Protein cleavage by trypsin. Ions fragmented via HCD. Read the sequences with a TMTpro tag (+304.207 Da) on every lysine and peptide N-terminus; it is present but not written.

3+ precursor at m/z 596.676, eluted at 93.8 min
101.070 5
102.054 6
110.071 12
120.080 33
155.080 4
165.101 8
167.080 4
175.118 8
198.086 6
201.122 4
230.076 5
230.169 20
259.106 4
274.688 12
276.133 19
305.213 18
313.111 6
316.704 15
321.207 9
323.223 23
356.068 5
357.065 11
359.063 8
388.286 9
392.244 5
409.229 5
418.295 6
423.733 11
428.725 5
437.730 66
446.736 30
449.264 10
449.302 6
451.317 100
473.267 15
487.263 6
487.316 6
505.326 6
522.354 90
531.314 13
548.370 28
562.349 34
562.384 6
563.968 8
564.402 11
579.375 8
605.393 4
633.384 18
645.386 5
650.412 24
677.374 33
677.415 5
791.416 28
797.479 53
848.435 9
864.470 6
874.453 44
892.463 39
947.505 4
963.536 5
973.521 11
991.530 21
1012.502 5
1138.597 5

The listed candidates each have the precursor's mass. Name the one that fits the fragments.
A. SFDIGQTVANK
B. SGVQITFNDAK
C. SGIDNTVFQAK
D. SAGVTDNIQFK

Candidate C, SGIDNTVFQAK. Matched ions (b and y): 2 for A, 4 for B, 12 for C and 2 for D.

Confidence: almost certain, 99%
Matched peaks:
ion	m/z
immonium Q	101.070
immonium F	120.080
internal TV	201.122
internal DN	230.076
internal FQ	276.133
intact tag	305.213
b1	392.244
b2	449.264
y1	451.317
y2-NH3	505.326
y2	522.354
b3	562.349
y3-NH3	633.384
y3	650.412
b4	677.374
b5	791.416
y4	797.479
a6	864.470
b6-H2O	874.453
b6	892.463
a7	963.536
b7-H2O	973.521
b7	991.530
b8	1138.597